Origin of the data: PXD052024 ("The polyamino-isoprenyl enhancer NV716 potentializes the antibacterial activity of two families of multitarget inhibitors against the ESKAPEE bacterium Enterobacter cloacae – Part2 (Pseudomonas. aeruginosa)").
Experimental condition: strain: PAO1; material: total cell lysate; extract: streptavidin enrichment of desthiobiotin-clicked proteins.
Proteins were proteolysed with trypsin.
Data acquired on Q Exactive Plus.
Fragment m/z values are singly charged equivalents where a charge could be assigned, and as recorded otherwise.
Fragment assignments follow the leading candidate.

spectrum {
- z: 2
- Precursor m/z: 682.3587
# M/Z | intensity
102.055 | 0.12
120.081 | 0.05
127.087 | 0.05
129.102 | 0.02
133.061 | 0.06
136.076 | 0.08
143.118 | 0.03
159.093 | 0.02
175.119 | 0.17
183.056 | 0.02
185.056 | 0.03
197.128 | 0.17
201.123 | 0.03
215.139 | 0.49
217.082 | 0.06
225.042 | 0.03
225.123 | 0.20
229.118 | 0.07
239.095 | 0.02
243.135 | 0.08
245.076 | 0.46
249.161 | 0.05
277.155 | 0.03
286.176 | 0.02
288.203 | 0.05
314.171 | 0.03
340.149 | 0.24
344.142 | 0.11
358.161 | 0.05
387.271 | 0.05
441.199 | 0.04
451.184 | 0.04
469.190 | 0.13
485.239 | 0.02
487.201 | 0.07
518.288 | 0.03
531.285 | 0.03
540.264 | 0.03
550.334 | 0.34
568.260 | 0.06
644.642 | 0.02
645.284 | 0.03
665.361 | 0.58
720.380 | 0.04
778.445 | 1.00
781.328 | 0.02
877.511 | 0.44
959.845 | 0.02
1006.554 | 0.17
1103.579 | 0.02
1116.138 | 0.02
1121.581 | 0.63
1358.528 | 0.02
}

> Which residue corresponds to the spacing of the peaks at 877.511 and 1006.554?
The step is 129.043; glutamate (E) has residue mass 129.043 and matches it.

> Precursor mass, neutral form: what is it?
That works out to 1362.703 Da: (m/z − 1.00728) × 2.

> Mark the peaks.
a1 at 102.055, Imm-Y at 136.076, y1 at 175.119, internal LD-CO at 201.123, a2 at 215.139, internal DE-CO at 217.082, b2-H2O at 225.123, internal LD at 229.118, b2 at 243.135, internal DE at 245.076, y2 at 288.203, b3-H2O at 340.149, internal DEV at 344.142, b3 at 358.161, y3 at 387.271, b4-H2O at 469.190, b4 at 487.201, y4 at 550.334, b5-H2O at 568.260, y5 at 665.361, y6 at 778.445, y7 at 877.511, y8 at 1006.554, y9-H2O at 1103.579, y9 at 1121.581

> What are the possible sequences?
ELDEVIDYVLR (99%)

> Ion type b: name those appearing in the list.
b2, b3 and b4.

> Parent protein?
Aldehyde dehydrogenase family protein (gapN, A0A0C7CWG2), residues 429 to 439 (shared; other genes: 3).

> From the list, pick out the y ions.
y1, y2, y3, y4, y5, y6, y7, y8 and y9.

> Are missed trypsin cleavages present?
No.